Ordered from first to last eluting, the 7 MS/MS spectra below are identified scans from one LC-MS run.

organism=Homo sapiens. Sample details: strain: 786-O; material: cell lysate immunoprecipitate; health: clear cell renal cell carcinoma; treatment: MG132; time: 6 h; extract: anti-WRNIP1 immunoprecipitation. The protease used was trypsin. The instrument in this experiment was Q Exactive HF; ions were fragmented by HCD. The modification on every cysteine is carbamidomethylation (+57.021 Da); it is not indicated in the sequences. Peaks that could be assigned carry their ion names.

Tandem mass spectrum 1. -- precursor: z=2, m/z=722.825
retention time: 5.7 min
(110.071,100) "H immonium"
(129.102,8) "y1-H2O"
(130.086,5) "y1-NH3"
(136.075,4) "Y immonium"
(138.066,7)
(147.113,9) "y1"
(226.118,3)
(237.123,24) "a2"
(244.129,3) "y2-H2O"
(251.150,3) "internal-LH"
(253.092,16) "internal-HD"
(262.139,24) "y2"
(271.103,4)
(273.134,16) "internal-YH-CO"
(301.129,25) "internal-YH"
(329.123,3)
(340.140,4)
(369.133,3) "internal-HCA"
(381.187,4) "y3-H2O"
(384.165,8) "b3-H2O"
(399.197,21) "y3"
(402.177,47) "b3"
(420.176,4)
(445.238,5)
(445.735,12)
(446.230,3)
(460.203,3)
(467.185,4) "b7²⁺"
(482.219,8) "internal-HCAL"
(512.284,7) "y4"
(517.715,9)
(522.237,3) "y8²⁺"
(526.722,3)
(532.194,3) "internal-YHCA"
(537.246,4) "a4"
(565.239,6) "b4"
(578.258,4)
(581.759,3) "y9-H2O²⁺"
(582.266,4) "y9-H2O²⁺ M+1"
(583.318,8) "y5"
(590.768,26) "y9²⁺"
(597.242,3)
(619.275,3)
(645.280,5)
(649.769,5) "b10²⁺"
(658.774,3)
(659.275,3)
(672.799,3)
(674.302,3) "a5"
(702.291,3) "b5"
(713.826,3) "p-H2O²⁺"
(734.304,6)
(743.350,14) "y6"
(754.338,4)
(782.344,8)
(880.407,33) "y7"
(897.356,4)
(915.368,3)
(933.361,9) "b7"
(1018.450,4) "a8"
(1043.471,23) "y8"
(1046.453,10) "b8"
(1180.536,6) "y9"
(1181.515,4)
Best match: TYHYHCALHDK [0.99]
PTMs: only the fixed ones
Taxon: Homo sapiens

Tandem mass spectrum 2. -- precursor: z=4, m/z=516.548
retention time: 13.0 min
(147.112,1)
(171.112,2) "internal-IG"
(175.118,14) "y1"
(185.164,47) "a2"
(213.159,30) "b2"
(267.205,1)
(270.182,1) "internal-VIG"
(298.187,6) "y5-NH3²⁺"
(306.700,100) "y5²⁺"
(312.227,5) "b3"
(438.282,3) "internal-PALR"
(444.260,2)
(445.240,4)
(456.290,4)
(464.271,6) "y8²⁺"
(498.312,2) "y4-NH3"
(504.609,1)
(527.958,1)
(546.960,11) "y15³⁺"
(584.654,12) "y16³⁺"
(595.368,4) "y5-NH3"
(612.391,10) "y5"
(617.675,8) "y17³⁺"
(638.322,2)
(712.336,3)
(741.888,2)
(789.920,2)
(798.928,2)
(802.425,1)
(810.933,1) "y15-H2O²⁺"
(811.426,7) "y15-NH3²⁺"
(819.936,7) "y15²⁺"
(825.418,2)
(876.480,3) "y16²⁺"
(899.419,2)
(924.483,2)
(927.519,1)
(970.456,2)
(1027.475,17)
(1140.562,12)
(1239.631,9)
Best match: VLVIGATNRPDSLDPALRR [0.90]
PTMs: none
Taxon: Homo sapiens

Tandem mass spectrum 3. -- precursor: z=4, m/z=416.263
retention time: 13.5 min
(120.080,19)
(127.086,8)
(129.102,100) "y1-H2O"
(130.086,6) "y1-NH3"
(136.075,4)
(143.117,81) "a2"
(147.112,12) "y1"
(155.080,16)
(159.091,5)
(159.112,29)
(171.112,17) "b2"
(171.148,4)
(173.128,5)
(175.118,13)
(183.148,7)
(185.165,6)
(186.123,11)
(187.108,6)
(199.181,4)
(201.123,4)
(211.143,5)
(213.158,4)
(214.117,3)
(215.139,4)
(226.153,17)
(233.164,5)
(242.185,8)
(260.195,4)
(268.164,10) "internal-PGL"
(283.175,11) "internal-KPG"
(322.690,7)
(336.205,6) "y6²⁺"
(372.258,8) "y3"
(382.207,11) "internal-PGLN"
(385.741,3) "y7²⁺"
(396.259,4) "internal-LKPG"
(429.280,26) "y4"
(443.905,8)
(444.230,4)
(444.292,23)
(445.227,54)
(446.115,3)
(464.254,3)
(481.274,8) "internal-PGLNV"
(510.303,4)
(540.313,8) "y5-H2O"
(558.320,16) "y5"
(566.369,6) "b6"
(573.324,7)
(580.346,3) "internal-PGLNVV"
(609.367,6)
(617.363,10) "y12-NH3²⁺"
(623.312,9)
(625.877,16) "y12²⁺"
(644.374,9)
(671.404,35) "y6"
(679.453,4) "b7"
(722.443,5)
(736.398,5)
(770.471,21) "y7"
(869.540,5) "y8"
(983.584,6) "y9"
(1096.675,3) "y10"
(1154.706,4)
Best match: GLLKPGLNVVLEGPKK [0.99]
PTMs: none
Taxon: Homo sapiens

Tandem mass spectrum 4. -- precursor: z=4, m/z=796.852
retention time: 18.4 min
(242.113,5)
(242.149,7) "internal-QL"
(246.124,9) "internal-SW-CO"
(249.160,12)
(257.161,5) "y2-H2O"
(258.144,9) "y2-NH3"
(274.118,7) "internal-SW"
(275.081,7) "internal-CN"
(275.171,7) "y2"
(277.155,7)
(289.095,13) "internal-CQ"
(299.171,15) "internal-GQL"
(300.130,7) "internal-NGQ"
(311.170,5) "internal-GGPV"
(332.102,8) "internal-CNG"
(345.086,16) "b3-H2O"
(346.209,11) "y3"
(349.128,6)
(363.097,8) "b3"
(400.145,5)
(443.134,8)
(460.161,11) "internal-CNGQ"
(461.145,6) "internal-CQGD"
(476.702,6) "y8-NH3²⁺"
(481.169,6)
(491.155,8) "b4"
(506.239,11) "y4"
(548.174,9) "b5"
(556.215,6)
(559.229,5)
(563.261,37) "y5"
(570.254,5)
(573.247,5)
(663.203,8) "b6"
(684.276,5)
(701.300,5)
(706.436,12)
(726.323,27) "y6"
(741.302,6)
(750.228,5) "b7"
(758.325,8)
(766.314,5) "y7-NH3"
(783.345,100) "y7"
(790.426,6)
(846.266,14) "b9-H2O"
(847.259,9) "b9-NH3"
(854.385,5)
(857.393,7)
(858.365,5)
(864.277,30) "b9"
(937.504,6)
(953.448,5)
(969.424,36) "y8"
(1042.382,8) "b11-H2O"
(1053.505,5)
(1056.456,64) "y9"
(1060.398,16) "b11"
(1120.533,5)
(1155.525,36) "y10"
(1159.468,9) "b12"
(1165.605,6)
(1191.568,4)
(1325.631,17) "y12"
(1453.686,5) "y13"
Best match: DSCQGDSGGPVVCNGQLQGIVSWGYGCAQK [0.99]
PTMs: only the fixed ones

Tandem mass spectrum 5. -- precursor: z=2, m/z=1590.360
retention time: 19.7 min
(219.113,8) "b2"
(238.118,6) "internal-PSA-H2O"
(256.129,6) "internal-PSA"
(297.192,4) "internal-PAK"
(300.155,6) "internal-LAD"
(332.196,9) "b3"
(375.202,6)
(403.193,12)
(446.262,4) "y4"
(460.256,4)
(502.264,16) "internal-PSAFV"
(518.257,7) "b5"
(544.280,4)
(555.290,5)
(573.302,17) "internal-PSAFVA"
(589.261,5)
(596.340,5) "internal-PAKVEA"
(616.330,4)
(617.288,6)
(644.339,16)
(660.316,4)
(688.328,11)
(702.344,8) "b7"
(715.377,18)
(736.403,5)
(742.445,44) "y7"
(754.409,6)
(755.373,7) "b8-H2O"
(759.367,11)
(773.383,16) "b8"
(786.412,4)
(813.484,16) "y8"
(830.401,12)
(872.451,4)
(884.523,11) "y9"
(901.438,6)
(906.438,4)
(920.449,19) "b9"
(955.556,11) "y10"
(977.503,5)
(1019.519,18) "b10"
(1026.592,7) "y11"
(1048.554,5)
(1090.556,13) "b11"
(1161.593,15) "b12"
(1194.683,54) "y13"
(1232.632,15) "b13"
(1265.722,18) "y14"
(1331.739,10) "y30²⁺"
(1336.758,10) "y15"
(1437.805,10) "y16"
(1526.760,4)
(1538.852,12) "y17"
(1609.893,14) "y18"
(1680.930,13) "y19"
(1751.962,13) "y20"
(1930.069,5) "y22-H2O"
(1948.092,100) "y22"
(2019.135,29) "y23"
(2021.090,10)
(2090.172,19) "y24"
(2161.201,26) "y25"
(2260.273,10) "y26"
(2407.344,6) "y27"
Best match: AFLADPSAFVAAAPVAAATTAAPAAAAAPAKVEAK [0.99]
PTMs: none
Taxon: Homo sapiens

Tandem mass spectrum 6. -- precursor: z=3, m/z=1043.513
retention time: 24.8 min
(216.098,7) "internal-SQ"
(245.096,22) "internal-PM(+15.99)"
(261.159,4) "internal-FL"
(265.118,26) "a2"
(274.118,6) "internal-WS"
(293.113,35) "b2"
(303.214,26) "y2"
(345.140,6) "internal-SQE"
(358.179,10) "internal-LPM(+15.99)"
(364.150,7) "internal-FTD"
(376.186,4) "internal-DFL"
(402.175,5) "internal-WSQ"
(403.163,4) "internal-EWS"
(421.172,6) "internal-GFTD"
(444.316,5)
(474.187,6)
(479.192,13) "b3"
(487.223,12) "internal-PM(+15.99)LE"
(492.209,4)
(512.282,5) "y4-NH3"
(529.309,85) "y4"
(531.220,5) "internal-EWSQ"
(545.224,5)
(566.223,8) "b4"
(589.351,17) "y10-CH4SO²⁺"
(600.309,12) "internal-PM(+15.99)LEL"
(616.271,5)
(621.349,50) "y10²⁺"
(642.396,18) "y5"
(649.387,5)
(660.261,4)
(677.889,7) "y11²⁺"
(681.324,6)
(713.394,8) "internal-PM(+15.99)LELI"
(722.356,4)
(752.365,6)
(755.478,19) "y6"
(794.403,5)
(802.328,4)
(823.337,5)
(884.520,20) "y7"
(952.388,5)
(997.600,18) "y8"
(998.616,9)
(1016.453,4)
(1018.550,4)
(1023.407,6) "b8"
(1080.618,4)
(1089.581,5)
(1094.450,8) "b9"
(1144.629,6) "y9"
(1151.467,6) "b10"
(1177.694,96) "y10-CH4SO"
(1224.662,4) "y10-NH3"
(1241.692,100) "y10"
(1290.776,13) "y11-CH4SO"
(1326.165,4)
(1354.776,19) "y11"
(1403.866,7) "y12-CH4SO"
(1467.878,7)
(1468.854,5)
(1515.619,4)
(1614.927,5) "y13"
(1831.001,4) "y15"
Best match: YEWSQEEAAGFTDFLLPM(+15.99)LELIPEKR [0.99]
PTMs: oxidation on M18
Taxon: Homo sapiens

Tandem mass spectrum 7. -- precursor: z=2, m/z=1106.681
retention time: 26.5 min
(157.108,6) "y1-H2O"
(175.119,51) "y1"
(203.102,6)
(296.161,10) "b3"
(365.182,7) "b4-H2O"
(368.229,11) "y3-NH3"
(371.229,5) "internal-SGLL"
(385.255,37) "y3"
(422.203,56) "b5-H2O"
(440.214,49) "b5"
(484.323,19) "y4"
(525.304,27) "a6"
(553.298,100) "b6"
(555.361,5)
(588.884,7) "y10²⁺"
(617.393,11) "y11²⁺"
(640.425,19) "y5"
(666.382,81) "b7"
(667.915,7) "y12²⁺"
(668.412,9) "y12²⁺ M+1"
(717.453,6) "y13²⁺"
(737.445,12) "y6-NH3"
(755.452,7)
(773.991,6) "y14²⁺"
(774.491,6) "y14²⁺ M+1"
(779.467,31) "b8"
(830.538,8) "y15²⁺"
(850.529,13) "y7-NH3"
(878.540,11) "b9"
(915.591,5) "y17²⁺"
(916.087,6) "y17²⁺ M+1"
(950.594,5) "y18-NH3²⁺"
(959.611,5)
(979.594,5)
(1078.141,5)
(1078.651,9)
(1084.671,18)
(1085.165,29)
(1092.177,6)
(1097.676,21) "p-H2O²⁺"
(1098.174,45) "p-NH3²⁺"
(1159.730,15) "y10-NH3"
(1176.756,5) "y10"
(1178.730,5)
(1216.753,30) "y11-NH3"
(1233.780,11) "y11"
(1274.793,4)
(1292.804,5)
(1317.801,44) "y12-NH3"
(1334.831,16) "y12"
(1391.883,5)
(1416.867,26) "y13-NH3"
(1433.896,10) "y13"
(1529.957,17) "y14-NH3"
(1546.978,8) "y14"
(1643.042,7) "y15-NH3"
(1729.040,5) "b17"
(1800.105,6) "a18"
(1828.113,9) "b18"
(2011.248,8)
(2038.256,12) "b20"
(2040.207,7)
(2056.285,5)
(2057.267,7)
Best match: (-17.03)-QLASGLLLVTGPLVLNRVPLR [0.99]
PTMs: cyclisation to pyroglutamate on the N-terminus
Taxon: Homo sapiens